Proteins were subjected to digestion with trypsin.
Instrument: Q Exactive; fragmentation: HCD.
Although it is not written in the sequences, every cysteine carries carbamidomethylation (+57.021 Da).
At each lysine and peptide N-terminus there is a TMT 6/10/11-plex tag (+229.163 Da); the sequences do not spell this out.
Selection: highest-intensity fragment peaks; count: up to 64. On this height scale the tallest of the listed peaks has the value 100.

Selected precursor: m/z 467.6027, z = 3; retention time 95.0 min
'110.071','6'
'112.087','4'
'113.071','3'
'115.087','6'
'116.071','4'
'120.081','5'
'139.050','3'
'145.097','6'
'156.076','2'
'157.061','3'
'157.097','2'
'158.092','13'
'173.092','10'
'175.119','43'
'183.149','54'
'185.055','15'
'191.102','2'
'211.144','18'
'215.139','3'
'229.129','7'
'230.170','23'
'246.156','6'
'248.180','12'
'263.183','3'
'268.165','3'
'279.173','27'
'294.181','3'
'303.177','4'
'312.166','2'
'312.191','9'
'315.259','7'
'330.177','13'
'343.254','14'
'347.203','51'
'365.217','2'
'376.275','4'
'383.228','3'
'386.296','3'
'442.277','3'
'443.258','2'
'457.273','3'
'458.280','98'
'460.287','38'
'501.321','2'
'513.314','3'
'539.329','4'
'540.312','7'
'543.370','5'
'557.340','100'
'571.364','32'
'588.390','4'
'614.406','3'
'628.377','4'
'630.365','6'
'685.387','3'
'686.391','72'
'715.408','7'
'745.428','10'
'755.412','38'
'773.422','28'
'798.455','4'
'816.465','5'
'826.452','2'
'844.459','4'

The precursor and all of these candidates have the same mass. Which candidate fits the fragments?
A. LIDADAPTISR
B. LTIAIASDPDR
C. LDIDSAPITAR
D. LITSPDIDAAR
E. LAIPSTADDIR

LDIDSAPITAR, choice C.

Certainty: 0.99
Assigned peaks: 112.087: imm. R-NH3, 145.097: int(TA-CO), 158.092: y(1)-NH3, 173.092: int(TA), 175.119: y(1), 183.149: int(PI-CO), 211.144: int(PI), 215.139: int(IT), 229.129: y(2)-NH3, 230.170: intact tag, 246.156: y(2), 279.173: y(5)++, 294.181: int(PIT-H2O), 312.191: int(PIT), 315.259: a(1), 330.177: y(3)-NH3, 343.254: b(1), 347.203: y(3), 383.228: int(APIT), 442.277: y(4)-H2O, 443.258: y(4)-NH3, 458.280: b(2), 460.287: y(4), 539.329: y(5)-H2O, 540.312: y(5)-NH3, 543.370: a(3), 557.340: y(5), 571.364: b(3), 628.377: y(6), 686.391: b(4), 715.408: y(7), 745.428: a(5), 755.412: b(5)-H2O, 773.422: b(5), 816.465: a(6), 826.452: b(6)-H2O, 844.459: b(6)